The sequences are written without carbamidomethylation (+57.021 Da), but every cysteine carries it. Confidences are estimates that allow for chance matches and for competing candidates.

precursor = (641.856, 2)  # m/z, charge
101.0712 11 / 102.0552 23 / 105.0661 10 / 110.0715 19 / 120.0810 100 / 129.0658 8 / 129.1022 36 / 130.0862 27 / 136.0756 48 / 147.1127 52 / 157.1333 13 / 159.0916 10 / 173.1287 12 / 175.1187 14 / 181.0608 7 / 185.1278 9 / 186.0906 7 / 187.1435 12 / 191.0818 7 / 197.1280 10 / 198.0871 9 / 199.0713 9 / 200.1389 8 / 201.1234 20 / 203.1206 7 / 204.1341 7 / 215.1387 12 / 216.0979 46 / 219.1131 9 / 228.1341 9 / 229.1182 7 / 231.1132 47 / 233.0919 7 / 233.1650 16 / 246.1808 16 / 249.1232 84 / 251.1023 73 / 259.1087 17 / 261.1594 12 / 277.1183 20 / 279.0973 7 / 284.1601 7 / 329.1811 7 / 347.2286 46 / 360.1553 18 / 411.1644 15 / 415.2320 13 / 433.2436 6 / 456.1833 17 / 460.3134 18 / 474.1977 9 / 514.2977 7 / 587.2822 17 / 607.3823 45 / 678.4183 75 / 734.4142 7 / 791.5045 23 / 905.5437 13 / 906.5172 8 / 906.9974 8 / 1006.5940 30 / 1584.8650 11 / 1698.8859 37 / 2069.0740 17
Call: EFTNLAFITVK
Conf.: 99%
Bond coverage: 9 of 10
Protein: Carboxypeptidase (ctsa, Q6PHJ3)
Position in protein: 434-444
Protein's organism: Danio rerio
Neutral mass: 1281.697 Da
Order not shown by the fragments: E1-F2
Peaks accounted for: 102.06 [a1], 120.08 [imm. F], 129.10 [y1-H2O], 130.09 [y1-NH3], 147.11 [y1], 157.13 [internal-LA-CO], 173.13 [internal-TV-CO], 185.13 [internal-LA], 187.14 [internal-IT-CO], 197.13 [internal-IT-H2O], 198.09 [internal-TN-H2O], 200.14 [internal-NL-CO], 201.12 [internal-TV], 215.14 [internal-IT], 216.10 [internal-TN], 219.11 [internal-AF], 228.13 [internal-NL], 233.17 [internal-FI-CO], 246.18 [y2], 249.12 [a2], 259.11 [b2-H2O], 261.16 [internal-FI], 277.12 [b2], 329.18 [internal-TNL], 347.23 [y3], 360.16 [b3-H2O], 433.24 [internal-AFIT], 460.31 [y4], 474.20 [b4-H2O], 587.28 [b5-H2O], 607.38 [y5], 678.42 [y6], 791.50 [y7], 905.54 [y8], 1006.59 [y9]

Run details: Species: Danio rerio. Sample details: material: larval heads. The digestion used trypsin. These spectra were measured on Q Exactive. The software merged each recognised isotope cluster into one peak at charge 1.